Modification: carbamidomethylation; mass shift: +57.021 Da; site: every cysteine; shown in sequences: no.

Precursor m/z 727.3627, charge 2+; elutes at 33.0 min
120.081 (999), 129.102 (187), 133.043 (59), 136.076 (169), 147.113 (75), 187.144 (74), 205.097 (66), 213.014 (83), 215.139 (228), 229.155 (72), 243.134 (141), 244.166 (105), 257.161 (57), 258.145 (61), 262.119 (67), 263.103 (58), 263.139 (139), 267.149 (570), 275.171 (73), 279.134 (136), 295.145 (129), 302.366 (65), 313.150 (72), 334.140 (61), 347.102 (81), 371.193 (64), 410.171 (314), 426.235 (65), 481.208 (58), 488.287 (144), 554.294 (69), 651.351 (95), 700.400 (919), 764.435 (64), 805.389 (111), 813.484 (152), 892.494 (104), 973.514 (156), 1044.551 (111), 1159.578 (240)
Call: FFDACIPNTIQK (0.99)
Molecular formula: C66H100N16O19S
Calculated monoisotopic mass: 1452.7071 Da
Error: +2.6 ppm
Backbone bonds with an ion: 7 of 11
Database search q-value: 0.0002
Marked peaks: 120.081 immonium F; 700.400 y6; 267.149 a2; 410.171 b3; 1159.578 y10; 215.139 internal TI; 129.102 y1-H2O; 973.514 y8; 813.484 y7; 295.145 b2; 1044.551 y9; 347.102 internal DAC; 147.113 y1; 187.144 internal TI-CO; 275.171 y2; 313.150 internal PNT; 554.294 internal PNTIQ; 426.235 internal IPNT; 334.140 internal FDA; 258.145 y2-NH3; 133.043 immonium C(cam); 263.103 internal FD; 481.208 b4; 257.161 y2-H2O

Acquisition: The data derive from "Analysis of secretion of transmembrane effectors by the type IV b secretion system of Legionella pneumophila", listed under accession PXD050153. The sample originates from Legionella pneumophila. Cleaved with trypsin. The fragmentation method was HCD, and the measurements were made on Q Exactive.